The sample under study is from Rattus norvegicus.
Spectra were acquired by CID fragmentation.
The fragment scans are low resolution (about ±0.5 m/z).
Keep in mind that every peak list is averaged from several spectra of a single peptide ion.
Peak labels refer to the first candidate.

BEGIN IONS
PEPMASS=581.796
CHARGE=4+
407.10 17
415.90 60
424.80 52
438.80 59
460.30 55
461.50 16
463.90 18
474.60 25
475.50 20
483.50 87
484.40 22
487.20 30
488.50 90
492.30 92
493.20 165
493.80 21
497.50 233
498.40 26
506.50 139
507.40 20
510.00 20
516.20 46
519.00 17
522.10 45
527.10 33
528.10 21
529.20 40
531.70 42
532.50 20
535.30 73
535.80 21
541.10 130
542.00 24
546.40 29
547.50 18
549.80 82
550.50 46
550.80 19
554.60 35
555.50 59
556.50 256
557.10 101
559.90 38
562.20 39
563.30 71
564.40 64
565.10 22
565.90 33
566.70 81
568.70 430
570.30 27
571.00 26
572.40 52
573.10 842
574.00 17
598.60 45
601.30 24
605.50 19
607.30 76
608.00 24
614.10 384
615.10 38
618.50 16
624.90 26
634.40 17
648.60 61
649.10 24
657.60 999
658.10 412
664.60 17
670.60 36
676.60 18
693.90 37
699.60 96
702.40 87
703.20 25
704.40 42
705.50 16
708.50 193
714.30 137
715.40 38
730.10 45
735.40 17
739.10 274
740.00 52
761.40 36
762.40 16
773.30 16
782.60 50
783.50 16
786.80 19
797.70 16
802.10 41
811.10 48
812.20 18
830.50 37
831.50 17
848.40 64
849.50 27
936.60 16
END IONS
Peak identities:
mz,ion
460.30,y4
493.20,y13+++
506.50,b10++ or b5
541.10,y15+++ or b11-H2O++
549.80,b11++
556.50,y10++
573.10,y5
574.00,y5 isotope
614.10,y11++
657.60,y12++
699.60,b14++
704.40,b7
705.50,b7 isotope
714.30,y20+++
739.10,y13++
761.40,b8
762.40,b8 isotope
848.40,b9
849.50,b9 isotope
Best candidate: ALLHAPTGSYSDGQEHSISVVR, probability 99%
Theoretical neutral mass: 2323.1557 Da
Share of listed intensity explained: 48%
Bonds covered: 10 of 21
Residues the ladder does not order: A1-L2, L3-T7, G13-Q14, E15-S17, S19-R22